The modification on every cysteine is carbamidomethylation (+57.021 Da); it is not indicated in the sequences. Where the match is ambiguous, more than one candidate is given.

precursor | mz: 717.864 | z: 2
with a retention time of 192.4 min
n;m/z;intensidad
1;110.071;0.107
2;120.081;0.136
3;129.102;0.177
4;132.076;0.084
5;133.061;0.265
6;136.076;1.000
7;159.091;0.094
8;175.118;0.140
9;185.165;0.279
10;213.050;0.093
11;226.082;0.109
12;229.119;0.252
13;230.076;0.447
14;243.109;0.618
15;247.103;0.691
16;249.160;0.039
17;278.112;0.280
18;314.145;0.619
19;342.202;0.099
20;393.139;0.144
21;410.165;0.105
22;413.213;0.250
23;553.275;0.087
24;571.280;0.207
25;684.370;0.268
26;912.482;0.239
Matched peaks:
m/z 133.06: y1
m/z 136.08: Imm-Y
m/z 226.08: b2-NH3
m/z 229.12: internal ID
m/z 230.08: y2-NH3
m/z 243.11: b2
m/z 247.10: y2
m/z 278.11: internal YN
m/z 314.15: b3
m/z 342.20: internal IID
m/z 393.14: y3-NH3
m/z 410.17: y3
m/z 413.21: b4
m/z 553.28: b6-H2O
m/z 571.28: b6
m/z 684.37: b7
m/z 912.48: b9
Peptide: NQAVSAIIDLYNN
Match confidence: 0.99
Theoretical neutral mass: 1433.7151 Da
Share of listed intensity explained: 83%
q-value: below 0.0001
From protein: Amidophosphoribosyltransferase (purF, Q88LD5)
Location: 489-501
Precursor neutral mass: 1433.713 Da
Order taken from the database: N1-Q2, S5-A6, I8-D9

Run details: Species of origin: Pseudomonas putida KT2440. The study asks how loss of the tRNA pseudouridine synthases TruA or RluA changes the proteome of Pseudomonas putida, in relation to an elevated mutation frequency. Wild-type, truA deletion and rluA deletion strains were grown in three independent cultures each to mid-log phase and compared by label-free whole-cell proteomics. Conditions of this sample: strain: PaW85 (KT2440 isogenic); material: whole cells; genotype: rluA deletion; medium: M9 glucose + casamino acids; time: mid-log phase. enzyme=trypsin. The spectra were recorded on LTQ Orbitrap XL.